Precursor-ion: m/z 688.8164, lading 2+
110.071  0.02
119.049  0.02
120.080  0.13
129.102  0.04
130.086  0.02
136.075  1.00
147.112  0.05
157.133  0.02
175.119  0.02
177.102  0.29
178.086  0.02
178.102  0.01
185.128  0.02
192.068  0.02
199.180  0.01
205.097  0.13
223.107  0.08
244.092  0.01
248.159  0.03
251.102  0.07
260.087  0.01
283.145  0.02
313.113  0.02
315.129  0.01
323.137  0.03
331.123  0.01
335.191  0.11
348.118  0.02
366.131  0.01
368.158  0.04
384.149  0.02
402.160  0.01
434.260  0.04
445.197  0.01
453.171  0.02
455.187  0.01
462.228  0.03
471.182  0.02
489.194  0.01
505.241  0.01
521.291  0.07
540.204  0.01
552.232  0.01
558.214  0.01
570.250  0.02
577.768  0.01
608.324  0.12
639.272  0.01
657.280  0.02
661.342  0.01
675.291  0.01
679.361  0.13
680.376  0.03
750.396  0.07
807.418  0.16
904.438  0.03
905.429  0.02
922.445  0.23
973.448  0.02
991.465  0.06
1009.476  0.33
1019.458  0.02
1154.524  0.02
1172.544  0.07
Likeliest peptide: GFYSN(deam)GAASSVSTK
Assignment confidence: 99%
Modifications: deamidation on N5; Calculated mass: 1375.6256 Da; Matched intensity: 86%; Bond coverage: 12 of 13; Protein: Replication factor C subunit 1 (RFC1, P35251); Location: 701-714; Organism: Homo sapiens; Precursor neutral mass: 1375.618 Da; Order not shown by the fragments: G1-F2
Labelled peaks: 120.080 [Imm-F], 129.102 [y(1)-H2O], 130.086 [y(1)-NH3], 136.075 [Imm-Y], 147.112 [y(1)], 177.102 [a(2)], 205.097 [b(2)], 223.107 [int YS-CO], 244.092 [int N(deam)GA], 248.159 [y(2)], 251.102 [int YS], 260.087 [int SN(deam)G], 315.129 [int N(deam)GAA], 331.123 [int SN(deam)GA], 335.191 [y(3)], 348.118 [int YSN(deam)-H2O], 366.131 [int YSN(deam)], 368.158 [b(3)], 434.260 [y(4)], 455.187 [b(4)], 505.241 [y(11)++], 521.291 [y(5)], 577.768 [y(12)-H2O++], 608.324 [y(6)], 679.361 [y(7)], 750.396 [y(8)], 807.418 [y(9)], 904.438 [y(10)-H2O], 922.445 [y(10)], 991.465 [y(11)-H2O], 1009.476 [y(11)], 1154.524 [y(12)-H2O], 1172.544 [y(12)]

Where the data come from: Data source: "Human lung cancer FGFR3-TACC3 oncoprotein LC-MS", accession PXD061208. The sample is from Homo sapiens. The sample: strain: A549; material: cell lysate immunoprecipitate; genotype: FGFR3 overexpression; extract: anti-FLAG immunoprecipitation. Cleavage enzyme: trypsin. Acquired on Orbitrap Exploris 480 with HCD.